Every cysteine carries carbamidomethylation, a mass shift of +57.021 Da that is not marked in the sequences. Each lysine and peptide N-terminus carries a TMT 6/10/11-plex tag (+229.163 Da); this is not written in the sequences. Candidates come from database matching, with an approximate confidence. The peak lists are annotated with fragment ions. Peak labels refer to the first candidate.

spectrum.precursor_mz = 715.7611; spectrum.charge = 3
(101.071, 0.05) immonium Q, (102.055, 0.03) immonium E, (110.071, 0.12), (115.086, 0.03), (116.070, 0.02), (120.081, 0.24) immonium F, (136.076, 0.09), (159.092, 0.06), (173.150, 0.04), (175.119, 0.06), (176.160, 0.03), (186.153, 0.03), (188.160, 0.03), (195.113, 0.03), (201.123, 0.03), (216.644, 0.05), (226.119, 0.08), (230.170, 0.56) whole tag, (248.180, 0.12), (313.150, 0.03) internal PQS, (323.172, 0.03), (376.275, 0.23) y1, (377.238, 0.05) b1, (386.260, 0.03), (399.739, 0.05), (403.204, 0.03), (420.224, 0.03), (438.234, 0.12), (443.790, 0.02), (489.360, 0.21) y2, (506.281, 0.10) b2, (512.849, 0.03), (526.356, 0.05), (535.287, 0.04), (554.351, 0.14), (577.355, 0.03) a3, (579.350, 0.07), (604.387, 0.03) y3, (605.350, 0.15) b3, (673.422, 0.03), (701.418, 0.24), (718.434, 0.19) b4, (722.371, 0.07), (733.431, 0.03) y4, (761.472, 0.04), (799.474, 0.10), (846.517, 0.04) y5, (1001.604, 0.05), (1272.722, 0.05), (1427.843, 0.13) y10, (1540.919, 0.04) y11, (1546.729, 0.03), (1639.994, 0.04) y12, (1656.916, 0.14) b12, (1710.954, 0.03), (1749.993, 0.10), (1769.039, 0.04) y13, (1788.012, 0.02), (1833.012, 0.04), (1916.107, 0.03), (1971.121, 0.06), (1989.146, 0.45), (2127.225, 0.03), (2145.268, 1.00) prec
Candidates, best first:
1. FEVIPQSIRLEDLK (0.99)
Mods: only the fixed ones | Molecular formula: C93[13C]8H167N21[15N]2O27 | Calculated monoisotopic mass: 2144.2611 Da | Error: +0.2 ppm | Explained intensity: 54% | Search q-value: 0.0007 | Observed mass: 2144.261 Da

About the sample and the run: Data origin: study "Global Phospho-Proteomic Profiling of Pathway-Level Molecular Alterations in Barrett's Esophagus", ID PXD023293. This one is from Homo sapiens. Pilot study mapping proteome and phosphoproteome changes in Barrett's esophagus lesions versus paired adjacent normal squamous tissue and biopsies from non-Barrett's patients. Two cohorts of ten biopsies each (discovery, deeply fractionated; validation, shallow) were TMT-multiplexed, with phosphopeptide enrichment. Experimental condition: material: esophageal biopsy; multiplexed: Barrett's esophagus, paired adjacent normal and non-Barrett's control biopsies. Proteolytic enzyme: trypsin. For these measurements the instrument was Q Exactive HF-X. Note that fragments of known charge are reported as if singly charged.